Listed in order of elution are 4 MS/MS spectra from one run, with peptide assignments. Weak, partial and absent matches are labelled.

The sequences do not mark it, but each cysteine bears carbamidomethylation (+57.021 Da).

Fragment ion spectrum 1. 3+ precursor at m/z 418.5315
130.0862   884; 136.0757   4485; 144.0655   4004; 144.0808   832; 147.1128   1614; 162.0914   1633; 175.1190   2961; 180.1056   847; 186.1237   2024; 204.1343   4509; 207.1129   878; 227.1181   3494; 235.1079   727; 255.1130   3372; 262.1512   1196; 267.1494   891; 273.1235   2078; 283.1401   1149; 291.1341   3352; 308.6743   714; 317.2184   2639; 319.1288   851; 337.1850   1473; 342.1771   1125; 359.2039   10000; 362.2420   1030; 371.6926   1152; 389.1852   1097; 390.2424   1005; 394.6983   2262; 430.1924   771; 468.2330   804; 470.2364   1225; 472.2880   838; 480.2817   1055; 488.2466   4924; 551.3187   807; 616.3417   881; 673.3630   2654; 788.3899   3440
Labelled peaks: {"175.12": "y(1)", "180.11": "y(3)++", "262.15": "y(2)", "308.67": "y(5)++", "337.19": "y(6)++", "342.18": "y(3)-NH3", "359.20": "y(3)", "470.24": "y(4)-H2O", "488.25": "y(4)", "616.34": "y(5)", "673.36": "y(6)"}
Rank 1: (+43.01)-EFFNGKEPSR
Posterior probability: 0.90
Error: -8.7 ppm
Organism: Homo sapiens
Order not fixed by the main ion series: E1-N4

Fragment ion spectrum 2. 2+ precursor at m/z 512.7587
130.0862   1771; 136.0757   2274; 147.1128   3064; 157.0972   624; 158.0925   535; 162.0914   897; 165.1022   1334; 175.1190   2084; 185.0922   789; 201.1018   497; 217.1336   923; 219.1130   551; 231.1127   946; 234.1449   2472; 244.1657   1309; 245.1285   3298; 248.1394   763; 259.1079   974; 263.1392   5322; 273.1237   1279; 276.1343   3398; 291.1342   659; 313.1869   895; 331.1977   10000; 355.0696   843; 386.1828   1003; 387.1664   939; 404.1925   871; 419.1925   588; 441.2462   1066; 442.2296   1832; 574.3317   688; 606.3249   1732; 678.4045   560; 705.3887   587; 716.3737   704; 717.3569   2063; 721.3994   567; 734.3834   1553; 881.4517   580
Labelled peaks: {"130.09": "y(1)-NH3", "147.11": "y(1)", "157.10": "internal-PS-CO", "185.09": "internal-PS", "234.14": "y(2)", "248.14": "internal-FQ-CO", "263.14": "a(2)", "273.12": "b(2)-H2O", "276.13": "internal-FQ", "291.13": "b(2)", "313.19": "y(3)-H2O", "331.20": "y(3)", "404.19": "internal-QFQ", "419.19": "b(3)", "441.25": "y(4)-H2O", "442.23": "y(4)-NH3", "606.32": "y(5)", "716.37": "y(6)-H2O", "717.36": "y(6)-NH3", "734.38": "y(6)", "881.45": "y(7)"}
Rank 1: (+42.01)-TFQFQPSK
Posterior probability: 0.99
Error: +0.3 ppm
Organism: Homo sapiens
Order not fixed by the main ion series: F4-Q5

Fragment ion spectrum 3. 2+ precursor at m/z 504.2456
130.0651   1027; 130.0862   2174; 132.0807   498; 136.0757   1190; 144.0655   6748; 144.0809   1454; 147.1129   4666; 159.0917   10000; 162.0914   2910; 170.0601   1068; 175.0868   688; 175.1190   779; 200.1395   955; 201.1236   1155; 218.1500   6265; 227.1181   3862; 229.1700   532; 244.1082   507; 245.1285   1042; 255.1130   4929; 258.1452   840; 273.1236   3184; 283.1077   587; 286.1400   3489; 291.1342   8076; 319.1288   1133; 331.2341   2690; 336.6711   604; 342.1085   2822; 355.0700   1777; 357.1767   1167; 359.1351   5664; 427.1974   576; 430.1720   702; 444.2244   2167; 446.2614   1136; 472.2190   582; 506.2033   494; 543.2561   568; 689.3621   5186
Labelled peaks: {"130.09": "y(1)-NH3", "144.07": "a(1)", "147.11": "y(1)", "159.09": "imm. W", "200.14": "y(2)-H2O", "201.12": "y(2)-NH3", "218.15": "y(2)", "244.11": "internal-WG", "286.14": "internal-GDI", "291.13": "a(2)", "319.13": "b(2)", "331.23": "y(3)", "336.67": "y(6)-NH3++", "357.18": "internal-GDIA", "359.14": "internal-WGD", "446.26": "y(4)", "472.22": "internal-WGDI", "506.20": "internal-FWGD", "689.36": "y(6)"}
Rank 1: (+42.01)-EFWGDIAK
Posterior probability: 0.99
Error: +0.6 ppm
Organism: Homo sapiens
Order not fixed by the main ion series: E1-F2, W3-G4

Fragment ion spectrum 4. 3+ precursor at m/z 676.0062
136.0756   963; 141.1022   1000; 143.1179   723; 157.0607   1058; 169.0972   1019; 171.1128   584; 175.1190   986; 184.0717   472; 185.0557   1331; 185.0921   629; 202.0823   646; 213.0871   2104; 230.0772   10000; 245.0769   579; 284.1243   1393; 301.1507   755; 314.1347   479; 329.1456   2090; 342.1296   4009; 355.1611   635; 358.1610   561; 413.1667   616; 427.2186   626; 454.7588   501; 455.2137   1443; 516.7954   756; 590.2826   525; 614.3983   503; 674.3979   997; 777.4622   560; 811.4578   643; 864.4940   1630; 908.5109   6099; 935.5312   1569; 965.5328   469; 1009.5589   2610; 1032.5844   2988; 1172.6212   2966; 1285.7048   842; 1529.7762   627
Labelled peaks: {"136.08": "imm. Y", "141.10": "internal-AP-CO", "169.10": "internal-AP", "175.12": "y(1)", "185.09": "internal-PD-CO", "202.08": "a(2)", "213.09": "internal-PD", "230.08": "b(2)", "245.08": "internal-DE", "284.12": "internal-APD", "301.15": "a(3)", "329.15": "b(3)", "342.13": "internal-PDE", "358.16": "internal-DEL", "413.17": "internal-APDE", "454.76": "y(7)++", "455.21": "internal-PDEL", "674.40": "y(5)", "811.46": "y(6)", "908.51": "y(7)", "1009.56": "y(8)", "1172.62": "y(9)", "1285.70": "y(10)", "1529.78": "y(12)"}
Rank 1: N(+0.98)NVAPDELYTPHSWLLR
Posterior probability: 0.50
Other candidates: NN(+0.98)VAPDELYTPHSWLLR (0.45)
Organism: Homo sapiens
Another precursor seems to contribute: GLFPASYVQVIR (2+), giving b(2) 171.11, y(5) 614.40, y(6) 777.46, y(7) 864.49, y(8) 935.53, y(9) 1032.58

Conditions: Organism of origin: Homo sapiens. The sample: clinical group: histologically normal; time: fetal; material: ovary; extract: SDS-PAGE gel protein fractionation; method: gel fractionation, LTQ Orbitrap Velos; fraction: 10. The digesting enzyme was trypsin. The data were collected using HCD fragmentation.